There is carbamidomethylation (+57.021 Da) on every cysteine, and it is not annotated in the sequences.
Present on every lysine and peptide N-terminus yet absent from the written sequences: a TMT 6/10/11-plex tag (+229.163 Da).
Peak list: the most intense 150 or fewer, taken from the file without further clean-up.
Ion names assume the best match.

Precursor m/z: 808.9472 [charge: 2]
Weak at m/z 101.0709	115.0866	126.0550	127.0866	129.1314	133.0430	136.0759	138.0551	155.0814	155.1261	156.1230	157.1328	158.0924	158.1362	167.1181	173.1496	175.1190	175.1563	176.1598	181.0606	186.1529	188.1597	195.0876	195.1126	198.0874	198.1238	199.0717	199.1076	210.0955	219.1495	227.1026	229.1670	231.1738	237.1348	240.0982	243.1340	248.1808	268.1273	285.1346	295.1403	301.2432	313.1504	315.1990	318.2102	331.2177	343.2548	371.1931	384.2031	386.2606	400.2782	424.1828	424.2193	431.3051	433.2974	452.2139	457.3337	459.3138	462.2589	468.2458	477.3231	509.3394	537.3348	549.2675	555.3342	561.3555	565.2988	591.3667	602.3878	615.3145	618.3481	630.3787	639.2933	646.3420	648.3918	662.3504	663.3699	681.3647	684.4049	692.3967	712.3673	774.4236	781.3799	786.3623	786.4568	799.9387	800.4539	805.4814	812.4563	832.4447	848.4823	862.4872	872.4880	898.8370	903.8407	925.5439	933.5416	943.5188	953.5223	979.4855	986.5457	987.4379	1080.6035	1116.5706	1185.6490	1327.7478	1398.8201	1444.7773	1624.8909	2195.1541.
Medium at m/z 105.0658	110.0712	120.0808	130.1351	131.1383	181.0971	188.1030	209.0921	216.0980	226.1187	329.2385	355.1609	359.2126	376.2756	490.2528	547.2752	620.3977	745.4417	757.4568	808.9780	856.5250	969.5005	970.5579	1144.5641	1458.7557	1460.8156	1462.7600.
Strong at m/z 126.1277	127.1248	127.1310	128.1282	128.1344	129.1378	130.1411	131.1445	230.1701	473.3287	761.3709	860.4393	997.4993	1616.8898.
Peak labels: 110.0712 is immonium H; 120.0808 is immonium F; 126.1277 is reporter; 127.1248 is reporter; 127.1310 is reporter; 128.1282 is reporter; 128.1344 is reporter; 129.1314 is reporter; 129.1378 is reporter; 130.1351 is reporter; 130.1411 is reporter; 131.1383 is reporter; 131.1445 is reporter; 230.1701 is cleaved tag; 231.1738 is cleaved tag 13C; 237.1348 is internal VH; 285.1346 is internal HF; 331.2177 is a1; 359.2126 is b1; 371.1931 is internal GVDV; 376.2756 is y1; 384.2031 is internal VHF; 462.2589 is a2; 473.3287 is y2; 490.2528 is b2; 547.2752 is b3; 602.3878 is y3-18; 618.3481 is a4; 620.3977 is y3; 646.3420 is b4; 757.4568 is y4; 761.3709 is b5; 799.9387 is parent-18^2; 832.4447 is a6; 856.5250 is y5; 860.4393 is b6; 969.5005 is a7; 979.4855 is b7-18; 997.4993 is b7; 1116.5706 is a8; 1144.5641 is b8; 1616.8898 is parent
Match: EMGVDVHFPK, 99%
Modifications: only the fixed ones; Monoisotopic mass: 1615.8798 Da; Mass error: +0.0 ppm; Explained intensity: 72%; Bond coverage: 9 of 9; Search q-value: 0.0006; Species: Homo sapiens; Residues whose order the peaks leave open: none

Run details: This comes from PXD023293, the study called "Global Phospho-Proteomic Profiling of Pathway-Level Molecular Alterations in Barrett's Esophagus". Source organism: Homo sapiens. Experimental condition: material: esophageal biopsy; multiplexed: Barrett's esophagus, paired adjacent normal and non-Barrett's control biopsies. Protease: trypsin. The data come from Q Exactive HF-X. Fragments with a clear isotope pattern were recalculated as singly charged ions.